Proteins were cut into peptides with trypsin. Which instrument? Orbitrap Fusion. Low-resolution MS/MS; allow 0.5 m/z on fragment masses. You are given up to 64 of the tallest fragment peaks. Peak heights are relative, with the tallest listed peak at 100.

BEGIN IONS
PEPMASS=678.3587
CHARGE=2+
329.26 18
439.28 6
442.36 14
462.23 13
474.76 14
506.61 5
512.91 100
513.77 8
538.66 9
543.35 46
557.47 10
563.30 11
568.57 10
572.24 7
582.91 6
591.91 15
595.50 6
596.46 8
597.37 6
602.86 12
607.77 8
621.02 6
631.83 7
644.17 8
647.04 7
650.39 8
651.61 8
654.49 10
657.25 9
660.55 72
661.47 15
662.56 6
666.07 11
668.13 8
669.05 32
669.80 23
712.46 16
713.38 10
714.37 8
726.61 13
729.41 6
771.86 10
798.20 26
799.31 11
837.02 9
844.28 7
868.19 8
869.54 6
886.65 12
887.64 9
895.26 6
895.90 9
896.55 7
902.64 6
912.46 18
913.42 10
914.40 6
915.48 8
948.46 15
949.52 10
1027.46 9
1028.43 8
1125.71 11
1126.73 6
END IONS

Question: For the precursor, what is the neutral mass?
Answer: Subtract 1.00728 from the m/z and multiply the result by 2: 1354.703 Da.

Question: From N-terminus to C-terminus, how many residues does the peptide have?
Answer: 13 amino acid residues.

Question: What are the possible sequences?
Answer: MVGGVNIQDLPGR [99%]

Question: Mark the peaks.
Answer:
329.26: y3
442.36: y4
557.47: y5
563.30: y11++
654.49: b7-NH3
669.05: precursor-H2O++
896.55: b9-H2O
912.46: y8
913.42: y8 13C
1027.46: b10
1125.71: y11
1126.73: y11 13C